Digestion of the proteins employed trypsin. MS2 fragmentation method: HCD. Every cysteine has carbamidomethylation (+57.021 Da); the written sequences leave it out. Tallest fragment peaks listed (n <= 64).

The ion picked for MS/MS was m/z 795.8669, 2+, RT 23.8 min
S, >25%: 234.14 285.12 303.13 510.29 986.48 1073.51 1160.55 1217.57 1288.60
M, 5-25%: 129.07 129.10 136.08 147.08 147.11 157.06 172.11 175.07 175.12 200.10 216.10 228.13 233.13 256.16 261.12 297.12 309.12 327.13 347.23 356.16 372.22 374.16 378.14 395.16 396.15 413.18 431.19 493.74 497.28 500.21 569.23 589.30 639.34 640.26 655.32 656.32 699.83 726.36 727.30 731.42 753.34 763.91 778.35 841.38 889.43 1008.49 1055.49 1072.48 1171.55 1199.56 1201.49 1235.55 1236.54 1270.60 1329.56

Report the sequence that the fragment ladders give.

The neutral mass of the precursor (m/z 795.8669, 2+) is 1589.719 Da.

The y ions, taken from the C-terminus, build up from water plus a proton (19.018):
y1 147.11: +128.09 = K
y2 234.14: +87.03 = S
y3 347.23: +113.09 = L/I
y4 510.29: +163.06 = Y
y5 639.34: +129.05 = E
y6 726.36: +87.02 = S
y7 889.43: +163.07 = Y
y8 986.48: +97.05 = P
y9 1073.51: +87.03 = S
y10 1160.55: +87.04 = S
y11 1217.57: +57.02 = G
y12 1288.60: +71.03 = A
From the last y ion to the whole peptide (MH+): 302.13 = a gap that this step does not resolve

The b series is read from the N-terminus and starts from a proton (1.007):
b2 175.07: +174.06 = a mass that would fit S + S
b3 303.13: +128.06 = Q
b4 374.16: +71.03 = A
b5 431.19: +57.03 = G

From these steps alone: <174.06>QAGSSPYSEYLSK. I and L are not distinguished.

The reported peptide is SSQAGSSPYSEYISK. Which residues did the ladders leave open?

174.06 = SS (calculated 174.064)
Its calculated mass is 1589.721 Da, and the precursor gives 1589.719.

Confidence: high
Fragment ions:
129.07,int AG
129.10,y1-H2O
136.08,imm. Y
147.08,a2
147.11,y1
157.06,b2-H2O
172.11,int QA-CO
175.07,b2
200.10,int QA
216.10,int SQ
234.14,y2
261.12,int PY
285.12,b3-H2O
303.13,b3
347.23,y3
356.16,b4-H2O
374.16,b4
413.18,b5-H2O
431.19,b5
493.74,y8^2
500.21,b6-H2O
510.29,y4
639.34,y5
640.26,int PYSEY
699.83,y13-H2O^2
726.36,y6
753.34,int PYSEYI
889.43,y7
986.48,y8
1073.51,y9
1160.55,y10
1199.56,y11-H2O
1217.57,y11
1270.60,y12-H2O
1288.60,y12
Another precursor seems to contribute: AALVYGQM(+15.99)NEPPGAR, charge 2, m/z 795.39; its peaks: y1 175.12, b3 256.16, y5 497.28, y10 1072.48, y11 1235.55